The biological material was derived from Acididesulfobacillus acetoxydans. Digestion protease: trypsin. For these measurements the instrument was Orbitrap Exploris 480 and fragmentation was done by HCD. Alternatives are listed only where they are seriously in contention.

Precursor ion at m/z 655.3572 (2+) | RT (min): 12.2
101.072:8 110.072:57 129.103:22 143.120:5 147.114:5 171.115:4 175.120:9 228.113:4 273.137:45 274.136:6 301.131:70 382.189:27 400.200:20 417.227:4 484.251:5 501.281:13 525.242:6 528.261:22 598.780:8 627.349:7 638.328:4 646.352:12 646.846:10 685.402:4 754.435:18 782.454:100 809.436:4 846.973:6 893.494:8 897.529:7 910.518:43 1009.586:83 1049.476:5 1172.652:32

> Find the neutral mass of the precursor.
Multiplying (m/z − 1.00728) by 2 gives a neutral mass of 1308.700 Da.

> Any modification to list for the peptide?
The answer is no.

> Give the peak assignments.
y1 at 175.120 | y4 at 501.281 | y6 at 685.402 | y7 at 782.454 | y8 at 910.518 | y9 at 1009.586 | y10 at 1172.652 | b2 at 301.131 | b3 at 400.200 | b4 at 528.261 | b7 at 809.436 | y4-NH3 at 484.251 | y8-NH3 at 893.494 | b3-H2O at 382.189 | a2 at 273.137 | p-H2O^2 at 646.352 | p-NH3^2 at 646.846 | imm. Q at 101.072 | imm. H at 110.072

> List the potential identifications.
* HYVQPALPQTR (0.99)

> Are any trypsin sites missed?
No.